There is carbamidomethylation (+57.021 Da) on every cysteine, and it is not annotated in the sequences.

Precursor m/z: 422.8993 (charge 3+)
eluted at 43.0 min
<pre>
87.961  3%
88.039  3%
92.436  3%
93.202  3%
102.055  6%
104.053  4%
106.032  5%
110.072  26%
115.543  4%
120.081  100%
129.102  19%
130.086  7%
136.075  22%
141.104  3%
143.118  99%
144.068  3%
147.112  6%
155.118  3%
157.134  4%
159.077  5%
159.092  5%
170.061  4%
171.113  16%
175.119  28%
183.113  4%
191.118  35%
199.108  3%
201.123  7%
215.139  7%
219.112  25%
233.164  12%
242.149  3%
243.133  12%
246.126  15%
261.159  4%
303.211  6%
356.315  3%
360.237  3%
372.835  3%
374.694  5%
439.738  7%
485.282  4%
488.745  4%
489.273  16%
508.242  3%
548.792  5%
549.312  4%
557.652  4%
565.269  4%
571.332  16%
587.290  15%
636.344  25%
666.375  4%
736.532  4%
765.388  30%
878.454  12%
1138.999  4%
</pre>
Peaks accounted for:
ion	m/z
immonium D	88.039
immonium E	102.055
immonium F	120.081
y1-H2O	129.102
y1-NH3	130.086
a2	143.118
y1	147.112
b2	171.113
internal AF-CO	191.118
internal IE-CO	215.139
internal AF	219.112
internal FI-CO	233.164
b3	242.149
internal IE	243.133
internal FI	261.159
y2	303.211
y7++	439.738
y4	489.273
y9++	548.792
y5	636.344
y6	765.388
Possible peptides:
1. GIAFIEFADRK	0.99
Calculated monoisotopic mass: 1265.6768 Da; Share of listed intensity explained: 64%; Cleavages seen: 8 of 10; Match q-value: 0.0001; Protein: FHA domain-containing protein (TGGT1_267600, S7VQ61); Taxon: Toxoplasma gondii

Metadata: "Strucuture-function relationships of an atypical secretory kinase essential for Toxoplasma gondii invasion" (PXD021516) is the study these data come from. This sample is of Toxoplasma gondii GT1 origin. Protein digestion was performed with trypsin. The instrument used was Q Exactive Plus.